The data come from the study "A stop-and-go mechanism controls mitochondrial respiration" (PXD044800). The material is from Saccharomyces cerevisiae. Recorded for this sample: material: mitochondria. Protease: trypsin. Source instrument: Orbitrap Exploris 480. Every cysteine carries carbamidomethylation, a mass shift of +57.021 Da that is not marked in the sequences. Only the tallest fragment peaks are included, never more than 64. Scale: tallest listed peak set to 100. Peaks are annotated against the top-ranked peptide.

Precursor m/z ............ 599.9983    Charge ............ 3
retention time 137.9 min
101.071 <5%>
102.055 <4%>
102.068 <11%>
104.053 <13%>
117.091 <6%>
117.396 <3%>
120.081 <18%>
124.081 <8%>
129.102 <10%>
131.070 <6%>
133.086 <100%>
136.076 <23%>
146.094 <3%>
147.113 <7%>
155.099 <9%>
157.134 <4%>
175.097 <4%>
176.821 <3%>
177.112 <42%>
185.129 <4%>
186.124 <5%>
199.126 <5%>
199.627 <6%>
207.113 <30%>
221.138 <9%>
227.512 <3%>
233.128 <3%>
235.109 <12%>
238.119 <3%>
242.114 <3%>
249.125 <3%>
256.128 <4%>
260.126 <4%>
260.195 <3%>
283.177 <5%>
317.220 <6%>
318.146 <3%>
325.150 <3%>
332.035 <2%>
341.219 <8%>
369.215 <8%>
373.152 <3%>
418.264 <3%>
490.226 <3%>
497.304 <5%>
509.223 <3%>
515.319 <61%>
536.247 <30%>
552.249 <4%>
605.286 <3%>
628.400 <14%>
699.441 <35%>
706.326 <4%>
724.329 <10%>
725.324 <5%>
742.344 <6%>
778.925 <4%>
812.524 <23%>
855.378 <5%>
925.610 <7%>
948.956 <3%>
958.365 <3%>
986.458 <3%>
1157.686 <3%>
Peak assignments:
147.113  y1 +K
260.195  y2 +I
317.220  y3 +G
418.264  y4 +T
515.319  y5 +P
628.400  y6 +I
699.441  y7 +A
812.524  y8 +I
925.610  y9 +I
1157.686  y11 +TM
235.109  b2 +AY
742.344  b7
986.458  b9 +MI
129.102  y1-H2O
497.304  y5-H2O
341.219  y7-H2O²⁺
552.249  b5-H2O
724.329  b7-H2O
855.378  b8-H2O
207.113  a2
157.134  int. IA-CO
185.129  int. IA
238.119  int. PTG-H2O
242.114  int. TSA-H2O
249.125  int. FT
256.128  int. PTG
260.126  int. TSA
369.215  int. IPTG
104.053  imm M
120.081  imm F
136.076  imm Y
Shortlist: {"AYFTSATMIIAIPTGIK": 0.99}
Modifications: none; Precursor mass error: -0.9 ppm; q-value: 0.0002; Precursor neutral mass: 1796.973 Da; Order not shown by the fragments: A1-Y2, F3-A6